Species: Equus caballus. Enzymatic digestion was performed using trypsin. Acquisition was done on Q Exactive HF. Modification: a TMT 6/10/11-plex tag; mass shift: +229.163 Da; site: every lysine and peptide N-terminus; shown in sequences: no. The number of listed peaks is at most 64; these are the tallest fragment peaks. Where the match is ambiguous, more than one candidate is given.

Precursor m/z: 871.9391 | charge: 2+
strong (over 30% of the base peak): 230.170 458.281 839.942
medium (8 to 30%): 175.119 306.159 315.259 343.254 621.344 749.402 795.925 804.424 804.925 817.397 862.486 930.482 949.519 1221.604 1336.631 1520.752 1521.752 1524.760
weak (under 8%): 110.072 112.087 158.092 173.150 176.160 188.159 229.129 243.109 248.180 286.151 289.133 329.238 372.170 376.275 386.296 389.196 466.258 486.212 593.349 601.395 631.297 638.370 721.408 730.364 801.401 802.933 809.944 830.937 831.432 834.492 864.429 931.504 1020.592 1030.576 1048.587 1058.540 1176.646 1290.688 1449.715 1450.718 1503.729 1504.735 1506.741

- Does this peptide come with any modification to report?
  Yes. Reportable: oxidation on M10.

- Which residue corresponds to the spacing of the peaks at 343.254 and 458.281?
  The step is 115.027; aspartate (D) has residue mass 115.027 and matches it.

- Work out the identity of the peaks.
  175.119 y1, 306.159 y2, 343.254 b1, 458.281 b2, 621.344 b3, 749.402 b4, 862.486 b5, 949.519 b6, 1048.587 b7, 1176.646 b8, 1290.688 b9, 158.092 y1-NH3, 289.133 y2-NH3, 389.196 y3-CH4SO, 631.297 y5-CH4SO, 730.364 y6-CH4SO, 817.397 y7-CH4SO, 930.482 y8-CH4SO, 1058.540 y9-CH4SO, 1221.604 y10-CH4SO, 1336.631 y11-CH4SO, 931.504 b6-H2O, 1030.576 b7-H2O, 315.259 a1, 593.349 a3, 721.408 a4, 834.492 a5, 1020.592 a7, 839.942 prec-CH4SO^2, 112.087 immonium R-NH3, 230.170 intact tag

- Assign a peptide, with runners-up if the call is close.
  LDYQISVQNM[Oxidation]MR
Certainty: very high